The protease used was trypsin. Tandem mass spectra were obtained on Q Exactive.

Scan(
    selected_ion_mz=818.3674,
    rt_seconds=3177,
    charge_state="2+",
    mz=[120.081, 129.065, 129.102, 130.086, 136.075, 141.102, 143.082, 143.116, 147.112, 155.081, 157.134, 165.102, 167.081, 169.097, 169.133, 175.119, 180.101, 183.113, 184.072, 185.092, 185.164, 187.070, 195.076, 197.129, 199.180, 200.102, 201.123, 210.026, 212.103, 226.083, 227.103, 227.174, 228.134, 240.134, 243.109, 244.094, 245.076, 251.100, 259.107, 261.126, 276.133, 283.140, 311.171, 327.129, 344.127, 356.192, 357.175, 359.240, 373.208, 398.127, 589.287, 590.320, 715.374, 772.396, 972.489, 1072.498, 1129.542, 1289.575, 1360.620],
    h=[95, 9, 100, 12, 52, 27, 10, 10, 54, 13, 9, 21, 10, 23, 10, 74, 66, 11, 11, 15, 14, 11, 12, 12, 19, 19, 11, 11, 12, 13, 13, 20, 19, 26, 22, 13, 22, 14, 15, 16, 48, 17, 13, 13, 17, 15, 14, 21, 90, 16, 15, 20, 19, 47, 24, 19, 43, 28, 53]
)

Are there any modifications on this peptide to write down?
Yes, as follows: carbamidomethylation on C4.

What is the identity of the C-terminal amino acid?
That is arginine (R).

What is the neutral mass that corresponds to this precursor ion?
1634.720 Da [(m/z − 1.00728) × 2].

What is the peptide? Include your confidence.
FQAC(+57.02)GGGWGGPSDAIR 0.99

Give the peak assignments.
ion	m/z
imm(F)	120.081
y1	175.119
y14	1360.620
b2	276.133
y8	772.396
y12	1129.542
y13	1289.575
y3	359.240
y7	715.374
b2-NH3	259.107
int(GGP)	212.103